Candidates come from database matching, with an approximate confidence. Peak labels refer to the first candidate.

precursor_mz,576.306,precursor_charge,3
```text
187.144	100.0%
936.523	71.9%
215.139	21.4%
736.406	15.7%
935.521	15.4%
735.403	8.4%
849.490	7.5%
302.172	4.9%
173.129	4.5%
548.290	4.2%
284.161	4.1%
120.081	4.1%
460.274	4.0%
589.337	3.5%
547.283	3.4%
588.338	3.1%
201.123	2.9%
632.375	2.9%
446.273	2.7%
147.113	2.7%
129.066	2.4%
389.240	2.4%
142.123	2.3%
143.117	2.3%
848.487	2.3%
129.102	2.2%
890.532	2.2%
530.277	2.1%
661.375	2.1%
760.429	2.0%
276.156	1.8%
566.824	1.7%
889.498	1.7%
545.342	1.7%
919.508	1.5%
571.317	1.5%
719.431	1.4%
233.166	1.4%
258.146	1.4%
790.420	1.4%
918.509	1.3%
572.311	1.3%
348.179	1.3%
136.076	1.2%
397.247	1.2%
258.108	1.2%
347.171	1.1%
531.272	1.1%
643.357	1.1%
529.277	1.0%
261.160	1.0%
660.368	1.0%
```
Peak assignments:
735.403 → y14²⁺
632.375 → y6
446.273 → y4
129.066 → b2
760.429 → y7
545.342 → y5
258.108 → b3
Best candidate: GAEPEAGLLEQSVASLR (90%)
Modified residues: none | Explained intensity: 6% | Cleavages seen: 6 of 16 | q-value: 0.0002 | Neutral mass: 1725.896 Da | Stretches of unproven order: G1-A2, P4-E10, A14-R17
Probably co-isolated: TISLFQAIEK/2 at m/z 575.33, with y1 147.113, b2 215.139, y2 276.156, b3 302.172, y3 389.240, y4 460.274, y5 588.338, y7 848.487, y8 935.521

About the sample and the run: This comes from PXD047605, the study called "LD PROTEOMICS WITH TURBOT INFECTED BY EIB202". Biological source: Scophthalmus maximus. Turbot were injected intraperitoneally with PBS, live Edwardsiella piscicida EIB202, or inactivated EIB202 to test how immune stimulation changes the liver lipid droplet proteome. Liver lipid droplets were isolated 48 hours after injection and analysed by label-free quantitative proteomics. Experimental condition: material: liver lipid droplets; time: 48 hours post-injection; treatment: PBS injection (control). The proteins were cleaved with trypsin. Acquisition details: instrument Q Exactive HF, fragmentation HCD.